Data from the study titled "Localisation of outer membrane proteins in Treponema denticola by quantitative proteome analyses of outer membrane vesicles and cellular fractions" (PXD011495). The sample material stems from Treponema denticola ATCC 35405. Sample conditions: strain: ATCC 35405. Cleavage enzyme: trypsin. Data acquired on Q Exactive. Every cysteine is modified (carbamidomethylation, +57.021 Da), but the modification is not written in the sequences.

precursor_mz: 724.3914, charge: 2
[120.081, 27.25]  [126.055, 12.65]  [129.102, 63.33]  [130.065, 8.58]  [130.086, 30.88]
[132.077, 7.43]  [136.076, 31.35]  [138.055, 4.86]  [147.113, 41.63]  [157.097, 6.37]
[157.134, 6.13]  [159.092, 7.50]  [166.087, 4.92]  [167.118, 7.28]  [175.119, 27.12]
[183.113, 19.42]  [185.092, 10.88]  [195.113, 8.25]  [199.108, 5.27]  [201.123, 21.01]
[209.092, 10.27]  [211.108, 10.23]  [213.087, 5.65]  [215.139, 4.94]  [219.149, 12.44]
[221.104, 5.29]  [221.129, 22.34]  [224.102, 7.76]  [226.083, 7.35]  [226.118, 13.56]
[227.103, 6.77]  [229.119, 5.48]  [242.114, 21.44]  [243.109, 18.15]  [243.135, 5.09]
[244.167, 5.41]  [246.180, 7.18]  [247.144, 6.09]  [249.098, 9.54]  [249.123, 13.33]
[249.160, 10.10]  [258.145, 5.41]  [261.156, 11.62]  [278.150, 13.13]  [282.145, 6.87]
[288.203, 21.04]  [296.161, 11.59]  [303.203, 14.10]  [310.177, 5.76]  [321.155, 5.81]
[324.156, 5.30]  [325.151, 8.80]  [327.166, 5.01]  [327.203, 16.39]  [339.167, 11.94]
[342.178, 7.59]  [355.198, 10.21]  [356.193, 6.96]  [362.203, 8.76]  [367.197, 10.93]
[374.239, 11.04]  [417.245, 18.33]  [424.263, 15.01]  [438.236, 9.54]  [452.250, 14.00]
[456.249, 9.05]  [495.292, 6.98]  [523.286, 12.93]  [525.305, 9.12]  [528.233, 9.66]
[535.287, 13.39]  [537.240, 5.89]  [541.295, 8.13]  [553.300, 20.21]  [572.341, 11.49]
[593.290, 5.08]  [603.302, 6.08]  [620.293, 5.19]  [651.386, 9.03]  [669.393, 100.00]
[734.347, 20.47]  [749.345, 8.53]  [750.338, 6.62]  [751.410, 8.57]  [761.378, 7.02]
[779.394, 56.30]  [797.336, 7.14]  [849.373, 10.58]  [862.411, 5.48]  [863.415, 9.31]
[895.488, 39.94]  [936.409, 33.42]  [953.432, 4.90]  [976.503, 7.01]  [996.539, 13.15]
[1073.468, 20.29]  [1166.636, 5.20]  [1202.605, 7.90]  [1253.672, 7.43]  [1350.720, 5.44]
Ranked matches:
1. PPSGLTPEPPTAGVK | very strong, 99%
PTMs: none
Share of listed intensity explained: 48%
Backbone bonds with an ion: 12 of 14
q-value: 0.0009
Source protein: Uncharacterized protein (TDE_2708, Q73J68)
Location: 595-609
Protein's organism: Treponema denticola
Precursor neutral mass: 1446.768 Da
Order not shown by the fragments: P7-E8, P10-T11
Peak identities:
129.10 → y1-18
130.09 → y1-17
147.11 → y1
167.12 → a2
195.11 → b2
224.10 → internal PSG-18
242.11 → internal PSG
246.18 → y2
258.15 → internal SGL
278.15 → internal PPT-18
282.15 → b3
296.16 → internal PPT
303.20 → y3
321.16 → b4-18
324.16 → internal PEP
327.17 → internal PTAG
339.17 → b4
355.20 → internal PSGL
367.20 → internal PPTA
374.24 → y4
452.25 → b5
523.29 → internal PPTAGV
525.31 → a6
535.29 → b6-18
553.30 → b6
572.34 → y6
593.29 → internal PEPPTA
651.39 → y7-18
669.39 → y7
761.38 → b8-18
779.39 → b8
895.49 → y9
996.54 → y10
1166.64 → y12
1202.61 → b13
1253.67 → y13
1350.72 → y14